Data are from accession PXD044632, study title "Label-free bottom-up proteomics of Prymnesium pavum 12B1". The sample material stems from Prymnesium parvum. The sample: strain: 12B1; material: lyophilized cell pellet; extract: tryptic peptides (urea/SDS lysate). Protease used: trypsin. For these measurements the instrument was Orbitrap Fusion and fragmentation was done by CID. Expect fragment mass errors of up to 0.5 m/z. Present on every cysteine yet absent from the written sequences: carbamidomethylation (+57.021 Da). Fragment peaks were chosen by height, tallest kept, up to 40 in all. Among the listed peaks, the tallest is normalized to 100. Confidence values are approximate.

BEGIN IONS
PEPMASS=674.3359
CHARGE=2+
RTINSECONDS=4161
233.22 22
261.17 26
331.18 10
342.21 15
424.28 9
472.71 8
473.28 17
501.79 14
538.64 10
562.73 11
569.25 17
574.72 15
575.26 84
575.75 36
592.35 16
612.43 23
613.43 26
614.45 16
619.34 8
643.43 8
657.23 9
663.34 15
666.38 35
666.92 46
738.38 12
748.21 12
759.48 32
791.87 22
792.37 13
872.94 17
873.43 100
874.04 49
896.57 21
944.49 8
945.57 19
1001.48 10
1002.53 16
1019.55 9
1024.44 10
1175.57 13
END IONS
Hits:
1. AEFGPSM(+15.99)PLAGVR | 90%
Modifications: oxidation on M7
Chemical formula: C59H94N16O18S
Calculated monoisotopic mass: 1346.6653 Da
Precursor error: -5.9 ppm
Share of listed intensity explained: 8%
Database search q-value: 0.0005
Precursor neutral mass: 1346.657 Da
Order taken from the database: A1-S6, P8-A10, G11-R13
Labelled peaks: {"331.18": "y3", "612.43": "y6", "759.48": "y7"}